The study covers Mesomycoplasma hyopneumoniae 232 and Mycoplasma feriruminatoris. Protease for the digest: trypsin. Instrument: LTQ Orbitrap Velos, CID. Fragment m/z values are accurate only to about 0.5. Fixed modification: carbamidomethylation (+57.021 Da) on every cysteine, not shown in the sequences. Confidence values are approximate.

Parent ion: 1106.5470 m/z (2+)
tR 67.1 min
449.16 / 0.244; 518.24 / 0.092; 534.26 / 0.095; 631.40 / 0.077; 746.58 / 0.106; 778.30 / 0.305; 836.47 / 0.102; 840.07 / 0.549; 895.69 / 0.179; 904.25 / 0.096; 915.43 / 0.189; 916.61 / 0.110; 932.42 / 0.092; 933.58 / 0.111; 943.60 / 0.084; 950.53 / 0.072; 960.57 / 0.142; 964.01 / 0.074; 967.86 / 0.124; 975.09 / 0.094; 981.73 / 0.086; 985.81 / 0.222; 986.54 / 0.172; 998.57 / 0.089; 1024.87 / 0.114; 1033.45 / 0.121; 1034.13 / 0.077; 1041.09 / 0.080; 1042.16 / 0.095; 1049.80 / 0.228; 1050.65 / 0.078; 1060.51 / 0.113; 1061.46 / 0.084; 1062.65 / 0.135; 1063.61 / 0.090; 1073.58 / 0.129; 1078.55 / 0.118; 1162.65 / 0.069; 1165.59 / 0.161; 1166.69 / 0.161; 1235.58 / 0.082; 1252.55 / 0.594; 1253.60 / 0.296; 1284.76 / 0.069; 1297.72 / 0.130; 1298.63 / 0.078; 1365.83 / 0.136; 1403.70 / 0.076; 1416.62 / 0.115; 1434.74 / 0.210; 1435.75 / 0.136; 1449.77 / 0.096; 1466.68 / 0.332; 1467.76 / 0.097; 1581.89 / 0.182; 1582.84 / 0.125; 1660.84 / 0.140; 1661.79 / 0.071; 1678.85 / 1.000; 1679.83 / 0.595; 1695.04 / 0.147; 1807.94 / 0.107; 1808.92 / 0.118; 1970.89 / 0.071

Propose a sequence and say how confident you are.
IKYEPDTISSYHFLNQEK
Match probability: 99%

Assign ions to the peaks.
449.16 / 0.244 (none); 518.24 / 0.092 (y4); 534.26 / 0.095 (b4); 631.40 / 0.077 (none); 746.58 / 0.106 (b6); 778.30 / 0.305 (y6); 836.47 / 0.102 (none); 840.07 / 0.549 (y14²⁺); 895.69 / 0.179 (none); 904.25 / 0.096 (none); 915.43 / 0.189 (y7); 916.61 / 0.110 (y7 isotope); 932.42 / 0.092 (a8); 933.58 / 0.111 (none); 943.60 / 0.084 (b8-NH3); 950.53 / 0.072 (none); 960.57 / 0.142 (b8); 964.01 / 0.074 (none); 967.86 / 0.124 (none); 975.09 / 0.094 (none); 981.73 / 0.086 (none); 985.81 / 0.222 (none); 986.54 / 0.172 (none); 998.57 / 0.089 (none); 1024.87 / 0.114 (none); 1033.45 / 0.121 (none); 1034.13 / 0.077 (none); 1041.09 / 0.080 (none); 1042.16 / 0.095 (none); 1049.80 / 0.228 (none); 1050.65 / 0.078 (none); 1060.51 / 0.113 (y8-H2O); 1061.46 / 0.084 (y8-H2O isotope); 1062.65 / 0.135 (none); 1063.61 / 0.090 (none); 1073.58 / 0.129 (none); 1078.55 / 0.118 (y8); 1162.65 / 0.069 (none); 1165.59 / 0.161 (y9); 1166.69 / 0.161 (none); 1235.58 / 0.082 (y10-NH3); 1252.55 / 0.594 (y10); 1253.60 / 0.296 (y10 isotope); 1284.76 / 0.069 (none); 1297.72 / 0.130 (b11); 1298.63 / 0.078 (b11 isotope); 1365.83 / 0.136 (y11); 1403.70 / 0.076 (none); 1416.62 / 0.115 (b12-H2O); 1434.74 / 0.210 (b12); 1435.75 / 0.136 (b12 isotope); 1449.77 / 0.096 (y12-NH3); 1466.68 / 0.332 (y12); 1467.76 / 0.097 (y12 isotope); 1581.89 / 0.182 (y13 or b13); 1582.84 / 0.125 (none); 1660.84 / 0.140 (y14-H2O); 1661.79 / 0.071 (none); 1678.85 / 1.000 (y14); 1679.83 / 0.595 (y14 isotope); 1695.04 / 0.147 (b14); 1807.94 / 0.107 (y15); 1808.92 / 0.118 (none); 1970.89 / 0.071 (y16)

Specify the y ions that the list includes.
y4, y6, y7, y8, y9, y10, y11, y12, y14, y15 and y16.

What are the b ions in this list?
b4, b6, b8, b11, b12 and b14.

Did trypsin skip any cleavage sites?
It contains 1, located after K2.

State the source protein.
Phenylalanine--tRNA ligase beta subunit (pheT, Q601U6, Mesomycoplasma hyopneumoniae), residues 282 to 299.